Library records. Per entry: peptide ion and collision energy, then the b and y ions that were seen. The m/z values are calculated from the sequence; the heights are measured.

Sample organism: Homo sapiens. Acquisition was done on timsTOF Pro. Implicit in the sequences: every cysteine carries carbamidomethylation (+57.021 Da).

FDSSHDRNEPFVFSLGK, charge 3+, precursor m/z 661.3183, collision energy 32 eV
263.1026 32 b2
404.2504 28 y4
437.1667 32 b4
544.7232 100 b9^2+
551.3188 36 y5
574.2256 43 b5
593.2496 68 b10^2+
650.3872 48 y6
666.7838 47 b11^2+
689.2526 39 b6
704.8646 51 y12^2+
773.3940 48 y13^2+
789.8522 32 b13^2+
797.4556 40 y7
816.9101 48 y14^2+
833.3682 75 b14^2+
860.4261 38 y15^2+
894.5084 10 y8
917.9396 49 y16^2+
918.4210 44 b16^2+
1088.4392 37 b9

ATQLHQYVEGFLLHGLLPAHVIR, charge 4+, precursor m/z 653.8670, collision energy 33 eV
524.3303 76 y4
551.2936 56 b5
556.8380 100 y10^2+
679.3522 80 b6
692.4202 54 y6
805.5043 49 y7
819.4254 81 b14^2+
842.4155 46 b7
918.5883 42 y8
941.4839 51 b8
975.6098 75 y9
1112.6687 42 y10
1127.5480 25 b10
1225.7528 39 y11
1274.6165 58 b11

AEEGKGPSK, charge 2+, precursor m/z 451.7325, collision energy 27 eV
388.2191 86 y4
515.2460 67 b5
516.3140 100 y5
573.3355 71 y6
702.3781 48 y7

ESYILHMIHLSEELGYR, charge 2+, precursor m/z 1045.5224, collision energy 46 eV
493.2293 56 b4
606.3134 87 b5
637.3304 99 y5
743.3723 100 b6
766.3730 60 y6
853.4050 44 y7
874.4128 9 b7
1103.5480 86 y9
1216.6321 20 y10
1347.6726 8 y11
1484.7314 54 y12
1597.8156 20 y13

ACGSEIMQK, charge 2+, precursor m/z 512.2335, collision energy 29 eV
275.1714 40 y2
289.0965 22 b3
406.2119 36 y3
505.1711 26 b5
519.2960 47 y4
648.3385 64 y5
735.3705 21 y6
749.2957 12 b7
792.3920 100 y7
952.4227 49 y8